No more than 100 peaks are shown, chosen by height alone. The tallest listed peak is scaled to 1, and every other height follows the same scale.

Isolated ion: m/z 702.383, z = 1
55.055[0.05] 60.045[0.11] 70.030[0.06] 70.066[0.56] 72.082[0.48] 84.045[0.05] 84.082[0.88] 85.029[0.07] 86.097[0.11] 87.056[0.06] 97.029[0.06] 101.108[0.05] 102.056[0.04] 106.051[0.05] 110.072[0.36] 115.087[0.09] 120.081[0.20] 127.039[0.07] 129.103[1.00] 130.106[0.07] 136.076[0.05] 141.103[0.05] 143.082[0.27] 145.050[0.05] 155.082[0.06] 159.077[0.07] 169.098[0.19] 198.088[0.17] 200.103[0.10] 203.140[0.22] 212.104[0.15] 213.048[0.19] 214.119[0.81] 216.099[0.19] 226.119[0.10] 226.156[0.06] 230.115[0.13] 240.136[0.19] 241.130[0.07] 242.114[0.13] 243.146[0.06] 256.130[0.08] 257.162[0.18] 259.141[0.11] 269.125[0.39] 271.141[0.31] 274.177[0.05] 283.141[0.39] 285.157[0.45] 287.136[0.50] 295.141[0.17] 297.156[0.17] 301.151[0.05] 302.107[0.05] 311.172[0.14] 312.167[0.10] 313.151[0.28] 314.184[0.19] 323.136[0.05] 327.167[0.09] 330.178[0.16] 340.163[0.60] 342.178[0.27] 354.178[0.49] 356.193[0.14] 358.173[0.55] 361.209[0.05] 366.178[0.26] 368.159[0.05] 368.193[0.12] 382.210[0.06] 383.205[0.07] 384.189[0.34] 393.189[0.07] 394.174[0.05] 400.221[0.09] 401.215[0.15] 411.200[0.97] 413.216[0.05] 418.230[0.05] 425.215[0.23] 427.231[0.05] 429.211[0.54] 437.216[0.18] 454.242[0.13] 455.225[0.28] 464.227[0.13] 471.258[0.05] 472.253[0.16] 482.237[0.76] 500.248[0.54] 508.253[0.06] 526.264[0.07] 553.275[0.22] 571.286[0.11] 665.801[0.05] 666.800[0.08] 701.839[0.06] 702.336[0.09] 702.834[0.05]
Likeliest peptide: AAAAGSAAL
Confidence: 0.45
Alternatives: AAAASGAAI (0.40); GAASAAAAL (0.10)
The evidence is split between these peptides.
Interpreted peaks (best match):
S immonium	60.045
L/I immonium	86.097
a2	115.087
b2	143.082
int AGS-18	198.088
int AAG	200.103
y2	203.140
int SAA-18	212.104
b3	214.119
int AGS	216.099
int SAA	230.115
a4	257.162
int AAAG	271.141
y3	274.177
b4	285.157
int AAGS	287.136
a5	314.184
b5	342.178
y4	361.209
y5-18	400.221
a6	401.215
b6-18	411.200
y5	418.230
b6	429.211
y6-18	471.258
a7	472.253
b7-18	482.237
b7	500.248
b8-18	553.275
b8	571.286

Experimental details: Species sampled: Homo sapiens. HLA-I complexes immunoprecipitated with cross-linked W6/32 antibody from 10^8 cells, C18 desalting, iRT spike-in; Easy-nLC 1200 with 450 mm C18 column, 120 min gradient, Q Exactive HF-X, DDA Top20 and DIA. There was no protease digestion in this experiment. Fragmentation | HCD.